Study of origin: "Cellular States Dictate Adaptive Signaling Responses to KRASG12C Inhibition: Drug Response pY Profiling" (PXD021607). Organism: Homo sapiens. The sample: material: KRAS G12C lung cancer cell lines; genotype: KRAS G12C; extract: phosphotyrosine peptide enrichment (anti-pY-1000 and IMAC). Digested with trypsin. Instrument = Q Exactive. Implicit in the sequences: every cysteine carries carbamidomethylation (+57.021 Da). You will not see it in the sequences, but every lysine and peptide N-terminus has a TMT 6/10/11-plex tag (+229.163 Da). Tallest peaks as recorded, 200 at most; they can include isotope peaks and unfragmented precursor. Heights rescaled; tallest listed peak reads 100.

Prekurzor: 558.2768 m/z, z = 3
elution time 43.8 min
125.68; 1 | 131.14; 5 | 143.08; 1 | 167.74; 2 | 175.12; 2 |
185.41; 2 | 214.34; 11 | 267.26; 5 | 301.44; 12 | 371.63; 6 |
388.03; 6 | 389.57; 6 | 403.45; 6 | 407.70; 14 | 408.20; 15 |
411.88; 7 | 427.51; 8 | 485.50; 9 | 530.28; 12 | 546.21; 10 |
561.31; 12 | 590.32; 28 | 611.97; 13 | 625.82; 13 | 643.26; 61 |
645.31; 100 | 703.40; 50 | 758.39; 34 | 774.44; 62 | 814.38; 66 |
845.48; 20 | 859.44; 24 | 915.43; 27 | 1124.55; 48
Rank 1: CSILAAANPAY(+79.97)GR
Conf.: 99%
Modifications: phosphorylation on Y11 | Calculated mass: 1671.8007 Da | Precursor error: +4.7 ppm | Share of listed intensity explained: 34% | Cleavages seen: 7 of 12 | Protein: DNA replication licensing factor MCM7 (MCM7, P33993) | Protein positions: 482-494 | Protein's organism: Homo sapiens | Residues whose order the peaks leave open: C1-I3, A7-N8, A10-G12
Peak annotations:
774.44 b5
643.26 y5
703.40 b4
590.32 b3
845.48 b6
546.21 y4
131.14 tag reporter
175.12 y1